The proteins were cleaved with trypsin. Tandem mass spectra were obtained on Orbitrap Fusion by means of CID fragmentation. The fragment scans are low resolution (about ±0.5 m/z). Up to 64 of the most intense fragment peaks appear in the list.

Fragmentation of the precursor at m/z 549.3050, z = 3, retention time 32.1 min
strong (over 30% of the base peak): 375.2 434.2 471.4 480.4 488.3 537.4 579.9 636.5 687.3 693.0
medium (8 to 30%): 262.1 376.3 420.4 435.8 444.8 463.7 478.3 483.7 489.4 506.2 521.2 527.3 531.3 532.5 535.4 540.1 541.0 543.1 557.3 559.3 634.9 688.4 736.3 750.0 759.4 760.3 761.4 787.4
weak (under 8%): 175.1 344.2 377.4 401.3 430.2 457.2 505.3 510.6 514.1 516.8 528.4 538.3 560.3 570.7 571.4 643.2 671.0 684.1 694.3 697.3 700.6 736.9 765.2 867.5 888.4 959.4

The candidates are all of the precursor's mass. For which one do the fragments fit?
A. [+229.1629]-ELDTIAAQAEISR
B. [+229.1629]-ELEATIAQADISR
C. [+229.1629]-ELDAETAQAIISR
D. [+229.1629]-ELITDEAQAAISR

It's C: [+229.1629]-ELDAETAQAIISR. Matched b and y ions by option: 4 for A, 4 for B, 11 for C and 5 for D.

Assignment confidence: confident
Fragment ions:
  175.1 y1
  262.1 y2
  375.2 y3
  488.3 y4
  559.3 y5
  687.3 y6
  344.2 y6²⁺
  430.2 y8²⁺
  787.4 b5
  888.4 b6
  444.8 b6²⁺
  959.4 b7
  480.4 b7²⁺
  579.9 b9²⁺
  636.5 b10²⁺
  693.0 b11²⁺
  736.3 b12²⁺
  521.2 y10-H2O²⁺
  435.8 b6-H2O²⁺
  471.4 b7-H2O²⁺
  535.4 b8-H2O²⁺
  570.7 b9-H2O²⁺
  759.4 a5
  376.3 y3 isotope
  489.4 y4 isotope
  560.3 y5 isotope
  688.4 y6 isotope